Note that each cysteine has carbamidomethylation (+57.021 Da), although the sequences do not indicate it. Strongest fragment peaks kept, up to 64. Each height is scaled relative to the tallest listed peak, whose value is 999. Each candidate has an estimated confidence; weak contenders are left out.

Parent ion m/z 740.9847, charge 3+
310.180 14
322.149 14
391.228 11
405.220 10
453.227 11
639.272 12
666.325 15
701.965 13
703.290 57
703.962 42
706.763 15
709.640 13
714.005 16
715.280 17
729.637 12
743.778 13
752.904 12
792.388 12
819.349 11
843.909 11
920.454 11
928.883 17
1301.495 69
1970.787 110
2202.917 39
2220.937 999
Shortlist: {"IHNAENIQPGEQKY[Phospho]EY[Phospho]K": "90%"}
Modified residues: phosphorylation on Y14 and phosphorylation on Y16
Elemental formula: C91H139N25O36P2
Monoisotopic mass: 2219.9290 Da
Share of listed intensity explained: 84%
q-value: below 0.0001
Source protein: Eukaryotic translation initiation factor 4 gamma 1 (EIF4G1, Q04637)
Protein's organism: Homo sapiens
Ions assigned:
* 666.325 = b(12)++
* 703.290 = y(16)+++
* 706.763 = y(10)-NH3++
* 715.280 = y(10)++
* 792.388 = b(7)
* 920.454 = b(8)
* 928.883 = y(14)++
* 1301.495 = y(9)
* 1970.787 = y(15)
* 2220.937 = p

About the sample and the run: Source organism: Homo sapiens. The sample: strain: HEK293T; material: cell lysate; extract: TiO2 phosphopeptide enrichment. Proteolysis was carried out with trypsin.